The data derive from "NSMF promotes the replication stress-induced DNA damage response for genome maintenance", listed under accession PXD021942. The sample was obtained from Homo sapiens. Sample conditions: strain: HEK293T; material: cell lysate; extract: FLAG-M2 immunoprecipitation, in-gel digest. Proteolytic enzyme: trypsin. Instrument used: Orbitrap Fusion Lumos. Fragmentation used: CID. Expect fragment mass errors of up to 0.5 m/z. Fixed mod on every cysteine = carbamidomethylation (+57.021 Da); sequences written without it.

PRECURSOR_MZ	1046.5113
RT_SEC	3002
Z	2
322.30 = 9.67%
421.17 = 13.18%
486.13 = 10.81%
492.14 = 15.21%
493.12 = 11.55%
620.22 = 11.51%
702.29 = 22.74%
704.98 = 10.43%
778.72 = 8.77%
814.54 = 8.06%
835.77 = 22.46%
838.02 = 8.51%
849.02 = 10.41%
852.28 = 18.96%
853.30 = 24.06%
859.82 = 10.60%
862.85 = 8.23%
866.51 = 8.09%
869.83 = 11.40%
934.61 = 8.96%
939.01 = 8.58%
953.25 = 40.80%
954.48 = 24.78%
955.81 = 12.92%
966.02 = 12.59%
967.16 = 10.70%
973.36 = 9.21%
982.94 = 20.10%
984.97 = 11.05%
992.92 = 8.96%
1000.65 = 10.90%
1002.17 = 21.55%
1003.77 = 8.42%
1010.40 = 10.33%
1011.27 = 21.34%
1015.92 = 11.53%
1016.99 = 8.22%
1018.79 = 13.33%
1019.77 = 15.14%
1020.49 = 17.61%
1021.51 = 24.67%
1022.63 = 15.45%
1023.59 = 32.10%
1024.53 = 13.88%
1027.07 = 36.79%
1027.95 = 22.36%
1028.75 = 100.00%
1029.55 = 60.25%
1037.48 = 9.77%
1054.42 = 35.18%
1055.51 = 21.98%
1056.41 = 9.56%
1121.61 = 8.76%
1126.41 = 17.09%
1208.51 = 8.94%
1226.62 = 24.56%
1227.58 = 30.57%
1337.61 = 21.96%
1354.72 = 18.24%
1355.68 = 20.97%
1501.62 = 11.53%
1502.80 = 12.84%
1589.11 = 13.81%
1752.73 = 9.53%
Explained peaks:
m/z 322.30: y2
m/z 421.17: y3
m/z 486.13: b4-H2O
m/z 492.14: y4
m/z 620.22: y5
m/z 852.28: y7
m/z 866.51: b7
m/z 953.25: y8
m/z 1020.49: b9-H2O
m/z 1021.51: b9-NH3
m/z 1022.63: b9-NH3 isotope
m/z 1054.42: y9
m/z 1055.51: y9 isotope
m/z 1208.51: y11-H2O
m/z 1226.62: y11
m/z 1337.61: y12-NH3
m/z 1354.72: y12
m/z 1501.62: y13
m/z 1502.80: y13 isotope
m/z 1752.73: b16-H2O
Matches:
- ENLFSFQTATTTMQAVFR 0.99
Formula: C93H142N24O29S | Bond coverage: 10 of 17 | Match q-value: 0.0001 | Protein match: Isoform 2 of NMDA receptor synaptonuclear signaling and neuronal migration factor (NSMF, Q6X4W1-2) | Neutral mass: 2091.008 Da | Order not fixed by the main ion series: E1-S5, T8-A9, T12-M13, F17-R18